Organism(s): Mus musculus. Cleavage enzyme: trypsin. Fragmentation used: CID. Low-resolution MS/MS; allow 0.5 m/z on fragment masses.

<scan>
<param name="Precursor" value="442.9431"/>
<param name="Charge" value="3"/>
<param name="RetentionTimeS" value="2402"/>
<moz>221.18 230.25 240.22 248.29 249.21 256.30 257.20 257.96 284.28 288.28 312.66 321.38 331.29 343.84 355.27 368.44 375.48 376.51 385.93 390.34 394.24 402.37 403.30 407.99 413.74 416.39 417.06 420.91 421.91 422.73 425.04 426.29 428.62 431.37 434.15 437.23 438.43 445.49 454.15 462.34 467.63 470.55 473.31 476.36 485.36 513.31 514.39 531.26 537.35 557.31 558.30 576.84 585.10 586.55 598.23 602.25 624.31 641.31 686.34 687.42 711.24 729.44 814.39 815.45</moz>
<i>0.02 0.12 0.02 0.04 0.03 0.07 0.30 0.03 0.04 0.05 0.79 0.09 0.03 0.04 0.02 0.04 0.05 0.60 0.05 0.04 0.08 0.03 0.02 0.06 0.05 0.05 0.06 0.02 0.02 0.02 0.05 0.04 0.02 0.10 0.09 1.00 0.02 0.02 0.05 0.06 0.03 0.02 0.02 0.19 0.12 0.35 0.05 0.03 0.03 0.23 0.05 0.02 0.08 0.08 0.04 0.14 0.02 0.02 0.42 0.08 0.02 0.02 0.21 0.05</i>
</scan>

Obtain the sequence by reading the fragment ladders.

From precursor m/z 442.9431 and charge 3+, the neutral mass comes to 1325.807 Da.

b series, read from the N-terminus, starting from a proton (1.007):
b1 331.29: +330.28 = T with the terminal +229.16
b3 557.31: +226.02 = possibly E + P, or L/I + L/I
b4 686.34: +129.03 = E
b5 814.39: +128.05 = Q
Gap from the last b ion to MH+ - H2O: 494.41 = possibly H + K(+229.16)

Partial sequence: (tmt)-T(226.02 Da)EQ(494.41 Da).

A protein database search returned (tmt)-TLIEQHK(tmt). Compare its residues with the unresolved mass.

226.02 = LI (calculated 226.168)
494.41 = HK(tmt) (calculated 494.317)
Calculated mass 1325.807 Da; observed 1325.807 Da.

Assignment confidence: 98%
Ions assigned:
- 257.20: y2 2+
- 321.38: y3 2+
- 331.29: b1
- 437.23: parent-H2O 3+
- 476.36: b6 2+
- 513.31: y2
- 514.39: y2 M+1
- 557.31: b3
- 558.30: b3 M+1
- 624.31: y3-NH3
- 641.31: y3
- 686.34: b4
- 687.42: b4 M+1
- 814.39: b5
- 815.45: b5 M+1